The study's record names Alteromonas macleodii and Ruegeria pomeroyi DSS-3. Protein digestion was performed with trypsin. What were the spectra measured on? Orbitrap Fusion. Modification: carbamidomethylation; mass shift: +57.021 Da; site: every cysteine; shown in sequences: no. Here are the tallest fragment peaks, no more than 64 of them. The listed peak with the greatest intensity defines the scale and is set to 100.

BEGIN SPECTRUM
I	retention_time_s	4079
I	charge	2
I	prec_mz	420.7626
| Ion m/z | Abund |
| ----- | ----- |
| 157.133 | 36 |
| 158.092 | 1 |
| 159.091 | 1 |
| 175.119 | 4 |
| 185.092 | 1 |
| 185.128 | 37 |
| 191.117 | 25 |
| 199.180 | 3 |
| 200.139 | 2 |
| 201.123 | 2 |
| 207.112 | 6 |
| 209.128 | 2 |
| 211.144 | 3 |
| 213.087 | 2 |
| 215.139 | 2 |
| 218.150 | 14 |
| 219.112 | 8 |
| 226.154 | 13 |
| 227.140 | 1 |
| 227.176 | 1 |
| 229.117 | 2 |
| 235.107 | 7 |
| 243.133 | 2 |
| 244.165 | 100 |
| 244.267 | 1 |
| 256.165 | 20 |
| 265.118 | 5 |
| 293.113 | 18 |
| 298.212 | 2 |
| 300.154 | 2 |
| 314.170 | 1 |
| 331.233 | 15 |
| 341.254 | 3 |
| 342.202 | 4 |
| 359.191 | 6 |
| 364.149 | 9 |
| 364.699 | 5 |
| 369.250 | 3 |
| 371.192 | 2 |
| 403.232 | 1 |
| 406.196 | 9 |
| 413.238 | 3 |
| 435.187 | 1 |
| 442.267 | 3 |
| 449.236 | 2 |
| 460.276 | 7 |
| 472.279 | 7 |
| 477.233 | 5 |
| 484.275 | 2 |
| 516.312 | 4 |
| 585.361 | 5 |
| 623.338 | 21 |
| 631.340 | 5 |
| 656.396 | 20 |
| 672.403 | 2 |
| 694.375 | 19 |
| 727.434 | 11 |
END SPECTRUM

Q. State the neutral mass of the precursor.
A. 839.511 Da, which is the difference m/z − 1.00728 multiplied by 2.

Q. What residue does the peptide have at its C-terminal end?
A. Lysine, symbol K.

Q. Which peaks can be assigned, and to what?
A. y2 +PK at 244.165, y3 +D at 359.191, y4 +I at 472.279, y5 +L at 585.361, y6 +A at 656.396, y7 +A at 727.434, b2 +LA at 185.128, b3 +A at 256.165, b4 +L at 369.250, y2-H2O at 226.154, y2-NH3 at 227.140, a2 at 157.133, a4 at 341.254, int DP-CO at 185.092, int LI-CO at 199.180, int ID-CO at 201.123, int DP at 213.087, int LI at 227.176, int ID at 229.117, int ALI at 298.212, int LID at 342.202, int ALID at 413.238

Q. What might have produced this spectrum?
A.
* LAALIDPK (confidence 99%)
Further peaks fit a co-eluting peptide: FAYELAK, charge 2, m/z 421.23; its peaks: y2 at 218.150, b2 at 219.112, y3 at 331.233, y4 at 460.276, y5 at 623.338, y6 at 694.375